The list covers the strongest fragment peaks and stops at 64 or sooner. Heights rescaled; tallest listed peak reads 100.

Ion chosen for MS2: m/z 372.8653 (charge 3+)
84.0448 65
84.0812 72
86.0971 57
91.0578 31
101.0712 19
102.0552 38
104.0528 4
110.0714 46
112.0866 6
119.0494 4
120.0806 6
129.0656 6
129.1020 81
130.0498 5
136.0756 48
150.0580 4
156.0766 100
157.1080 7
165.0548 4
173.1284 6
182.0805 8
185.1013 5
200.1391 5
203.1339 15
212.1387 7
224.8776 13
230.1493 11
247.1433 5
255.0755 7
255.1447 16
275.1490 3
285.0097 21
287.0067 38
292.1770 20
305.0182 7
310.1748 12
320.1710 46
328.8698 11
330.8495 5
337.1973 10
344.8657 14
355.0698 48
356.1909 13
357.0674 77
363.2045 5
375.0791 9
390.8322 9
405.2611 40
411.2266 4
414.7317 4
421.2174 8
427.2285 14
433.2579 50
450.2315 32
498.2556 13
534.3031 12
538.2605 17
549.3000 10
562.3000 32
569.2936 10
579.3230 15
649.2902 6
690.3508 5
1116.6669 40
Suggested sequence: RYIEQATVH (99%)
Mods: none; Elemental formula: C49H77N15O15; Monoisotopic mass: 1115.5724 Da; Error: +1.5 ppm; Matched intensity: 47%; Cleavages seen: 7 of 8; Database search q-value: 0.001; Residues whose order the peaks leave open: R1-Y2
Labelled peaks:
  156.0766 y1
  255.1447 y2
  356.1909 y3
  427.2285 y4
  320.1710 b2
  433.2579 b3
  562.3000 b4
  690.3508 b5
  538.2605 y5-NH3
  292.1770 a2
  405.2611 a3
  534.3031 a4
  84.0448 imm E-H2O
  86.0971 imm L/I
  101.0712 imm Q
  102.0552 imm E
  110.0714 imm H
  112.0866 imm R-NH3
  136.0756 imm Y

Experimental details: Sample: Homo sapiens. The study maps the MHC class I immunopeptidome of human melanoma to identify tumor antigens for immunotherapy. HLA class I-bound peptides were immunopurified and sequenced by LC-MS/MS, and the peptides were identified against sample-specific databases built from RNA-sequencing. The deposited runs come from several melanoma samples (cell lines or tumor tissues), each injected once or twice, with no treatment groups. Sample conditions: extract: MHC class I immunoprecipitated peptides. Keep in mind that nobody digested this sample with a protease before measuring it. What were the spectra measured on? orbitrap.